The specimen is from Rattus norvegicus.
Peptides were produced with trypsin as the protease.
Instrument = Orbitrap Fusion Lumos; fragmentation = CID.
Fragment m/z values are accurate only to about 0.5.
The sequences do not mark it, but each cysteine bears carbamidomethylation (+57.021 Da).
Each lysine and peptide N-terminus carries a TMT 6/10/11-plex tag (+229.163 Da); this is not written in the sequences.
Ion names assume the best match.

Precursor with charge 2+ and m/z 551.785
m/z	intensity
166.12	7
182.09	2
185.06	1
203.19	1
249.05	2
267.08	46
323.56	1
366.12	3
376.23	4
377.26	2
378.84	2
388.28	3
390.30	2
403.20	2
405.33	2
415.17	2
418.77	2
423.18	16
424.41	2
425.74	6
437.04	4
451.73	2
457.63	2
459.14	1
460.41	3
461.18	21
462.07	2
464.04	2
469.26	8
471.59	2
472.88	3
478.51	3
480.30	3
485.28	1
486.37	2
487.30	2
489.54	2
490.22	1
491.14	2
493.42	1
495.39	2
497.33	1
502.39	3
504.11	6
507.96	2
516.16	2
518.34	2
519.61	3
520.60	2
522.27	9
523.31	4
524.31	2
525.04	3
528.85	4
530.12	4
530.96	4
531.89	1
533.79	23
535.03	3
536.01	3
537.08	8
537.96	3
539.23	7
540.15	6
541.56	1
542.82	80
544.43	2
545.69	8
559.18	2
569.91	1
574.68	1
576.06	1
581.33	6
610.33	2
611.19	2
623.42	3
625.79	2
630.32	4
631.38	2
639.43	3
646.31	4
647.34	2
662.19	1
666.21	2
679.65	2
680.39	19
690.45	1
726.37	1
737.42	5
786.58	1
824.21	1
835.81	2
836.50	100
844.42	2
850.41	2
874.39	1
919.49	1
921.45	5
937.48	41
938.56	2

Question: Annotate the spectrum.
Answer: y1 +M[Oxidation] (166.12) | y2 +T (267.08) | y3 +V (366.12) | y4 +G (423.18) | y5 +V (522.27) | b2 +SY (480.30) | b3 +T (581.33) | b4 +V (680.39) | b5 +G (737.42) | b6 +V (836.50) | b7 +T (937.48) | prec-H2O^2 (542.82) | b7 13C (938.56)

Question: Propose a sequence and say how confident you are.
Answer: SYTVGVTM[Oxidation], probability 0.99

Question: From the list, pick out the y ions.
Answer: y1, y2, y3, y4 and y5.